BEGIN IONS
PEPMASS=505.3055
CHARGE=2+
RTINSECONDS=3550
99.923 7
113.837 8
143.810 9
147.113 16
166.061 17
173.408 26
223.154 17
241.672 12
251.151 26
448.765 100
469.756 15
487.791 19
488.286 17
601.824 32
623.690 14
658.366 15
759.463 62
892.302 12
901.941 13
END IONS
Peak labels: y1 at 147.113; y7 at 759.463; y8^2 at 448.765; b2 at 251.151; a2 at 223.154
Best candidate: LHGLDTILK
Probability: 0.90
Other candidates: -
Chemical formula: C46H80N12O13
Monoisotopic mass: 1008.5968 Da
Mass error: -0.3 ppm
Explained intensity: 51%
Taxon: Ferrimicrobium acidiphilum

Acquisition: Sample organism: Ferrimicrobium acidiphilum DSM 19497. The sample: strain: DSM 19497; material: cells. The digestion used trypsin. Acquisition: HCD on Orbitrap Fusion.